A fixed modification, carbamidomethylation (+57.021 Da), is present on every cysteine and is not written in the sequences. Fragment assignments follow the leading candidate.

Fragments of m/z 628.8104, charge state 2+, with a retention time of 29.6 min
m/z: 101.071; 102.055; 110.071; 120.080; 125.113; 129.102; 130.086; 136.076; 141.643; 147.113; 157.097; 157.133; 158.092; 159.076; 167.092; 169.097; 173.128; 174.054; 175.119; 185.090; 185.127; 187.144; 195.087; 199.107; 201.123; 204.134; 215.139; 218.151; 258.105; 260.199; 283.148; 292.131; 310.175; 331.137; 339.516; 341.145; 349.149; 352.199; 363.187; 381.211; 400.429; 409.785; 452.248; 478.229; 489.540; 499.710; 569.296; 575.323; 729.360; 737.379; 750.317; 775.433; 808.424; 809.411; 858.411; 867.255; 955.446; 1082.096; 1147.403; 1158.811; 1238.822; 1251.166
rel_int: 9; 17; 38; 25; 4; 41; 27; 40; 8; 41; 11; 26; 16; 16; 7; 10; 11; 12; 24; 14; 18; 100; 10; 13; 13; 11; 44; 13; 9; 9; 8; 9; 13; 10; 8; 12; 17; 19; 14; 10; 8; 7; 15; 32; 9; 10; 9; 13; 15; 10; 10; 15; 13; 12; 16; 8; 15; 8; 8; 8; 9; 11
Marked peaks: 187.144 is a2, 215.139 is b2, 147.113 is y1, 129.102 is y1-H2O, 136.076 is Y immonium, 478.229 is y8++, 130.086 is y1-NH3, 349.149 is internal NYA, 102.055 is E immonium, 858.411 is y7, 955.446 is y8, 452.248 is y4, 729.360 is y6, 310.175 is y2, 341.145 is internal PEN, 381.211 is y3
Best match: TLSPENYAAYK (prob. 0.99)
Mods: none
Molecular formula: C57H85N13O19
Calculated monoisotopic mass: 1255.6085 Da
Share of listed intensity explained: 45%
Bonds covered: 8 of 10
Neutral mass: 1255.606 Da
Residues the ladder does not order: T1-L2, N6-Y7

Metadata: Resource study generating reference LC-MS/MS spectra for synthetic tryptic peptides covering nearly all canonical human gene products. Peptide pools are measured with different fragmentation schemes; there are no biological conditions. Experimental condition: run type: standard. How were the ions fragmented? By HCD. The sample consists of synthetic peptides.